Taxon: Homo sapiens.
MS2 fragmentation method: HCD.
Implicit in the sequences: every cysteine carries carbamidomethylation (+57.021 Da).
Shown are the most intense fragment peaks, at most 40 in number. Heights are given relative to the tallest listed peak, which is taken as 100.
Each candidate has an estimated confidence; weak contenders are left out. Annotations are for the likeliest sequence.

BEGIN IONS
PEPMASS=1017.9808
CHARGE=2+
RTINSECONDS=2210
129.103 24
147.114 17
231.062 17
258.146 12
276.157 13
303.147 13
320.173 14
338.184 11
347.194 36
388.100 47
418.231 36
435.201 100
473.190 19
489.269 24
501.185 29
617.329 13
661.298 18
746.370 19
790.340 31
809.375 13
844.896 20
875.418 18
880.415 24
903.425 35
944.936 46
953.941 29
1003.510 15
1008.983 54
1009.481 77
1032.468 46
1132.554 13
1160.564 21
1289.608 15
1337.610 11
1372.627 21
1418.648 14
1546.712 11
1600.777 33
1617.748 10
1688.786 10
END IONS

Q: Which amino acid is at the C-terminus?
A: K (lysine).

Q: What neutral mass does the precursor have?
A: 2033.947 Da; that is (m/z − 1.00728) times 2.

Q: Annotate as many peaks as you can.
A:
| m/z | ion |
|---|---|
| 129.103 | y1-H2O |
| 147.114 | y1 |
| 258.146 | y2-H2O |
| 276.157 | y2 |
| 303.147 | b2-NH3 |
| 320.173 | b2 |
| 347.194 | y3 |
| 418.231 | y4 |
| 435.201 | b3 |
| 489.269 | y5 |
| 617.329 | y6 |
| 661.298 | b5 |
| 746.370 | y7 |
| 790.340 | b6 |
| 809.375 | b13++ |
| 844.896 | b14++ |
| 875.418 | y8 |
| 880.415 | b15++ |
| 903.425 | b7 |
| 944.936 | b16++ |
| 1003.510 | y9 |
| 1008.983 | prec-H2O++ |
| 1009.481 | prec-NH3++ |
| 1032.468 | b8 |
| 1132.554 | y10 |
| 1160.564 | b9 |
| 1289.608 | b10 |
| 1418.648 | b11 |
| 1546.712 | b12 |
| 1600.777 | y14 |
| 1617.748 | b13 |
| 1688.786 | b14 |

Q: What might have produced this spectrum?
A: YRDPEEIEKEEQAAAEK
Chance of being right: 0.99
Other possibilities: none